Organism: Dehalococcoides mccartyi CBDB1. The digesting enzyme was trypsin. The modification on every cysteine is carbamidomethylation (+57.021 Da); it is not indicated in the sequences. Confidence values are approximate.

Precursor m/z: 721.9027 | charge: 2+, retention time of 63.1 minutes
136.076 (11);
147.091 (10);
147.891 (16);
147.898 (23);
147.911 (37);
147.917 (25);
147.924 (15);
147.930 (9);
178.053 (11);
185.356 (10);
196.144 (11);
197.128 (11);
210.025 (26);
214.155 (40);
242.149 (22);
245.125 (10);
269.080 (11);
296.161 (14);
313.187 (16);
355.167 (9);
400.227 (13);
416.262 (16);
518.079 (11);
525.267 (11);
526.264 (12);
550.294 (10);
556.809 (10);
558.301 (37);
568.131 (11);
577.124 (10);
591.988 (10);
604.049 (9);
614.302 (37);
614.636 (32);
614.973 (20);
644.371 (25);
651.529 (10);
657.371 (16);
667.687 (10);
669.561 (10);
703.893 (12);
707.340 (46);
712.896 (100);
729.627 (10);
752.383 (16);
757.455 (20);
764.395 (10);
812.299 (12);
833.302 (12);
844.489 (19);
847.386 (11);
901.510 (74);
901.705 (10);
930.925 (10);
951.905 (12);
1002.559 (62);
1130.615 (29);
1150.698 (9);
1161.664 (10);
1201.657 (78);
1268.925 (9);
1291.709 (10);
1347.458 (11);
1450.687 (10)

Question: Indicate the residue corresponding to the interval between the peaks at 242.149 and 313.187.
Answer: With a residue mass of 71.037, alanine (A) matches the gap of 71.038.

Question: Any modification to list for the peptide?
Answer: The answer is no.

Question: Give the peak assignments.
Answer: 214.155 [a2]; 242.149 [b2]; 296.161 [b3-NH3]; 313.187 [b3]; 416.262 [y4]; 525.267 [b5-NH3]; 556.809 [y11-H2O²⁺]; 644.371 [y6]; 712.896 [prec-H2O²⁺]; 757.455 [y7]; 844.489 [y8]; 901.510 [y9]; 1002.559 [y10]; 1130.615 [y11]; 1201.657 [y12]

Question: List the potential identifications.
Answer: QIAQTGSILDAAVR (very strong)

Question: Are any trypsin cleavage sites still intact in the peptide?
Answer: Zero missed sites.